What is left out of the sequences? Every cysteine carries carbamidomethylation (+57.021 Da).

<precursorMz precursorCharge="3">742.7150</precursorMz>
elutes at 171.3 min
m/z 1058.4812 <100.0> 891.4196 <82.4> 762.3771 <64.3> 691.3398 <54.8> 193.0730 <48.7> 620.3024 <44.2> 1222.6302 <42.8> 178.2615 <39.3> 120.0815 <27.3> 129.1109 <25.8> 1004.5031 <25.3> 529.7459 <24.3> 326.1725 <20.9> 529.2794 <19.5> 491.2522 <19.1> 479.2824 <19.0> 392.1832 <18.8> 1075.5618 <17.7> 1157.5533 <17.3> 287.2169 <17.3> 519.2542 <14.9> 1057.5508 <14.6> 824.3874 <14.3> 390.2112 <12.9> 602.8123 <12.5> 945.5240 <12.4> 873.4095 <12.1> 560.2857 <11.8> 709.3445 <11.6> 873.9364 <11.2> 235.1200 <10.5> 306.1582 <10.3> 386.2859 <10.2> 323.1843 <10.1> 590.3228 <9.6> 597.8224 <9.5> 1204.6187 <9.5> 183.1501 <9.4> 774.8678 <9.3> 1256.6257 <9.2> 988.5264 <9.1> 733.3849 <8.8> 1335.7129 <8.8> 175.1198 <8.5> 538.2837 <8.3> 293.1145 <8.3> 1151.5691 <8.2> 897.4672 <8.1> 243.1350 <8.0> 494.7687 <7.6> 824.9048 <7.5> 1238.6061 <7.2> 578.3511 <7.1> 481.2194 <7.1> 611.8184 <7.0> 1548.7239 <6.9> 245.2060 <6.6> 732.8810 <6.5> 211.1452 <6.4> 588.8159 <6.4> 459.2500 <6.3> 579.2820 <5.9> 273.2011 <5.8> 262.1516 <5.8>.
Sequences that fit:
  PLDPHPLFASFIEAATEQSR	99%
Mods: none
Theoretical neutral mass: 2225.1117 Da
Bonds covered: 15 of 19
Protein: CTP synthase (pyrG, Q2K871)
Protein positions: 521-540
Neutral mass: 2225.123 Da
Annotation: 175.1198 [y1], 262.1516 [y2], 390.2112 [y3], 519.2542 [y4], 620.3024 [y5], 691.3398 [y6], 762.3771 [y7], 891.4196 [y8], 1004.5031 [y9], 1151.5691 [y10], 1238.6061 [y11], 211.1452 [b2], 326.1725 [b3], 560.2857 [b5], 459.2500 [b8^2+], 988.5264 [b9], 494.7687 [b9^2+], 1075.5618 [b10], 538.2837 [b10^2+], 1222.6302 [b11], 611.8184 [b11^2+], 1335.7129 [b12], 732.8810 [b13^2+], 873.4095 [y8-H2O], 1057.5508 [b10-H2O], 529.2794 [b10-H2O^2+], 1204.6187 [b11-H2O], 602.8123 [b11-H2O^2+], 183.1501 [a2], 235.1200 [PH internal], 243.1350 [IE internal], 120.0815 [F immonium], 733.3849 [b13^2+ isotope]

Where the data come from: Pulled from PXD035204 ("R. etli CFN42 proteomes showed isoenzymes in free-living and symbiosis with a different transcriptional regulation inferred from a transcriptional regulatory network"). Sample origin: Rhizobium etli CFN 42. Recorded for this sample: strain: CFN42; material: bacteroids from root nodules; setting: symbiosis with Phaseolus vulgaris; time: 18 days post-inoculation. Digestion of the proteins employed trypsin. Spectra were recorded on LTQ using HCD fragmentation.